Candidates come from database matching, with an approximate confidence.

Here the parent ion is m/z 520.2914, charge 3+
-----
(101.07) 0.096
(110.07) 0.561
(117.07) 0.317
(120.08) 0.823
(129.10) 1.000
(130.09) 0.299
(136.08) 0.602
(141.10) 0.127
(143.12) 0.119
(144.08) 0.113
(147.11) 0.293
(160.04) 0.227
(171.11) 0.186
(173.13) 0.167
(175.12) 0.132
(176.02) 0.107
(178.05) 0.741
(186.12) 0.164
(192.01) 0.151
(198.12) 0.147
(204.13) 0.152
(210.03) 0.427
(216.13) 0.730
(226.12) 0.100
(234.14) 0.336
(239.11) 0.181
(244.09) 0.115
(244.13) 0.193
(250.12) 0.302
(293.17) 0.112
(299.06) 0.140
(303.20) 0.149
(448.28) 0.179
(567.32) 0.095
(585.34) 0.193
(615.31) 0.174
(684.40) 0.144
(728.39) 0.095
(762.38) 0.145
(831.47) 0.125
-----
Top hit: [Carbamidomethyl]-SVKDQIFVHTISK [0.70]
Assignments: imm(Q) at 101.07, imm(H) at 110.07, a1 at 117.07, imm(F) at 120.08, y1-H2O at 129.10, y1-NH3 at 130.09, y1 at 147.11, a2 at 216.13, b2-H2O at 226.12, y2 at 234.14, int HT at 239.11, int DQ at 244.09, b2 at 244.13, y5++ at 293.17, y4 at 448.28, y5-H2O at 567.32, y5 at 585.34, b5 at 615.31, y6 at 684.40, b6 at 728.39, y7 at 831.47

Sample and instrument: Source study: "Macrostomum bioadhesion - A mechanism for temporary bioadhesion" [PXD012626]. Source organism: Macrostomum lignano. Proteins were proteolysed with trypsin. Spectra were acquired by HCD fragmentation; the instrument was Q Exactive.